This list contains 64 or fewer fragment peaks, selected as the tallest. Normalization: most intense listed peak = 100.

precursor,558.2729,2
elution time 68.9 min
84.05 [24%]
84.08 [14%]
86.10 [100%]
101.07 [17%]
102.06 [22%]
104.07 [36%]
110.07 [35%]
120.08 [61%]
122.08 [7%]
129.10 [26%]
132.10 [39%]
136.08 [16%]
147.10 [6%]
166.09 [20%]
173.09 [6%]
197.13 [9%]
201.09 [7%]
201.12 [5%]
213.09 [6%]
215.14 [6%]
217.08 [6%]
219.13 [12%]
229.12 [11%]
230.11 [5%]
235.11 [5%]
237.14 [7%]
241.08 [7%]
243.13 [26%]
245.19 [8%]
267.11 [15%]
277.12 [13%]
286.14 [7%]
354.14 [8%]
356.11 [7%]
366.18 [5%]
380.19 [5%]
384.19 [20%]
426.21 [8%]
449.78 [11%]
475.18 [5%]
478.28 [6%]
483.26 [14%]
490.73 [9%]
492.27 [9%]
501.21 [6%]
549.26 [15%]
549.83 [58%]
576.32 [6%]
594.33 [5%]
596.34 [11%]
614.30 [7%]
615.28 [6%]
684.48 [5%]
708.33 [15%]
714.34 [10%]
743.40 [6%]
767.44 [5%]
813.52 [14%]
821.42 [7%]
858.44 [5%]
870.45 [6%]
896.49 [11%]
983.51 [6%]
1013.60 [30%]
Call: QEDFLVHEV (99%)
Bond coverage: 5 of 8 | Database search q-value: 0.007 | From protein: TBC1 domain family member 10B (TBC1D10B, Q4KMP7) | Order not fixed by the main ion series: Q1-E2, H7-V9
Peaks accounted for: L/I immonium at 86.10, F immonium at 120.08, H immonium at 110.07, E-H2O immonium at 84.05, E immonium at 102.06, y3 at 384.19, a1 at 101.07, p-H2O++ at 549.26, y4 at 483.26, y5 at 596.34, y2-H2O at 229.12, b6-H2O at 714.34, b8-H2O++ at 490.73, b7-H2O++ at 426.21, b3-NH3 at 356.11, b2-NH3 at 241.08, b5-H2O at 615.28, y6 at 743.40, y3-H2O at 366.18, a2 at 230.11, y7 at 858.44

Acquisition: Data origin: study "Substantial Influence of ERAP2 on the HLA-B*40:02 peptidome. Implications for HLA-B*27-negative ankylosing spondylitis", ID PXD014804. Taxonomy: Homo sapiens. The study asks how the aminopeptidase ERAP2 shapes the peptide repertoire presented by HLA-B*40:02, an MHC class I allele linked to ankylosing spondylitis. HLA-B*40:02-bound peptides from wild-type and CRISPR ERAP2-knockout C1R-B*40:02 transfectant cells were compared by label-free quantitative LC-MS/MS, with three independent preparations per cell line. The sample: strain: HMy2.C1R transfected with HLA-B*40:02; material: B lymphoblastoid cells; extract: HLA class I-bound peptides (W6/32 immunoaffinity, acid elution). Proteolytic digestion was not part of the sample preparation. MS/MS on Q Exactive, fragmentation by HCD.